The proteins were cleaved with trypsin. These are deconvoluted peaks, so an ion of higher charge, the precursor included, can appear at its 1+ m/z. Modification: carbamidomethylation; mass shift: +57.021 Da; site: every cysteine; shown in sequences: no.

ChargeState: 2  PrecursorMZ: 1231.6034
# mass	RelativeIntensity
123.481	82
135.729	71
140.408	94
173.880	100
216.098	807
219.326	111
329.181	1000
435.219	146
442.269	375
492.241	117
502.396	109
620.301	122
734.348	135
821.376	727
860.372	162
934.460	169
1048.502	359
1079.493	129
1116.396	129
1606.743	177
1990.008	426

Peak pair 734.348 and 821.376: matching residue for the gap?
Delta = 87.028; match: serine (S) (residue mass 87.032).

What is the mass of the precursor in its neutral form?
With 1.00728 as the proton mass, (m/z − 1.00728) × 2 = 2461.192 Da.

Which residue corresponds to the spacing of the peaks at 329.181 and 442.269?
Gap 113.088: leucine or isoleucine (L/I), residue mass 113.084.

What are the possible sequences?
TNLILTAEDDTNINISNQGSNSK [99%]

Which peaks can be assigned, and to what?
* 216.098 = b(2)
* 329.181 = b(3)
* 435.219 = y(4)
* 442.269 = b(4)
* 492.241 = y(5)
* 620.301 = y(6)
* 734.348 = y(7)
* 821.376 = y(8)
* 934.460 = y(9)
* 1048.502 = y(10)
* 1606.743 = y(15)

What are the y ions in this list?
y4, y5, y6, y7, y8, y9, y10 and y15.

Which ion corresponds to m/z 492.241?
Assignment for m/z 492.241: y(5), i.e. the last 5 residues (GSNSK), charge 1+.